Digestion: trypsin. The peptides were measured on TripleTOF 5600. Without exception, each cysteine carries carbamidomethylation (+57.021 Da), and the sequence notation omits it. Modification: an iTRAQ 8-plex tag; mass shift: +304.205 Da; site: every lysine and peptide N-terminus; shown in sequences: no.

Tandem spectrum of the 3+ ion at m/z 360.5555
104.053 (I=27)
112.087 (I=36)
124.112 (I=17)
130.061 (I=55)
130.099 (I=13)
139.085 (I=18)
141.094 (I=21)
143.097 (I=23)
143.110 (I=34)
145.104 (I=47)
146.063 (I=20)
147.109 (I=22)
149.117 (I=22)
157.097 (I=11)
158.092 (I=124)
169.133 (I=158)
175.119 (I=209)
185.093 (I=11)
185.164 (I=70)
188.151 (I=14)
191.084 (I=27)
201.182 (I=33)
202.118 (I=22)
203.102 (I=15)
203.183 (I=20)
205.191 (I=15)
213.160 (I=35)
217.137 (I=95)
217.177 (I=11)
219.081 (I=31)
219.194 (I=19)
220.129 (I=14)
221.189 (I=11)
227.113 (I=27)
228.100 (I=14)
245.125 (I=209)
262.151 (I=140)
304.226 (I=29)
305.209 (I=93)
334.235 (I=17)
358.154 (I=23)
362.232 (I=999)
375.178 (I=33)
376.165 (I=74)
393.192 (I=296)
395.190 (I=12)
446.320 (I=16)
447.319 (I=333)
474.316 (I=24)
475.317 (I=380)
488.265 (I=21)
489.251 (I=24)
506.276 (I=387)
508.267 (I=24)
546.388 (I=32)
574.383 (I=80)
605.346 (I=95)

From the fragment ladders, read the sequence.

The precursor appears at m/z 360.5555 with charge 3+; its neutral mass is 1078.645 Da.

y ladder, read from the C-terminal end, beginning with water plus a proton (19.018):
y1 175.119: +156.101 = R
y2 262.151: +87.032 = S
y3 393.192: +131.041 = M
y4 506.276: +113.084 = L/I
y5 605.346: +99.070 = V
Between the last y ion and the whole peptide (MH+): 474.31 = possibly A + V, or G + L/I, after taking off the terminal +304.21

b ions, from the N-terminus, starting at a proton (1.007):
b1 362.232: +361.225 = G with the terminal +304.21
b2 475.317: +113.085 = L/I
b3 574.383: +99.066 = V

GLVLMSR matches; calculated mass 1078.648 Da. These steps cannot tell L from I.

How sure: high
Marked peaks: {"imm M": 104.053, "imm R-NH3": 112.087, "y1-NH3": 158.092, "y1": 175.119, "int. LV-CO": 185.164, "int. MS-CO": 191.084, "int. LV": 213.160, "int. MS": 219.081, "y2-NH3": 245.125, "y2": 262.151, "a1": 334.235, "b1": 362.232, "y3-H2O": 375.178, "y3-NH3": 376.165, "y3": 393.192, "a2": 447.319, "b2": 475.317, "y4-H2O": 488.265, "y4-NH3": 489.251, "y4": 506.276, "a3": 546.388, "b3": 574.383, "y5": 605.346}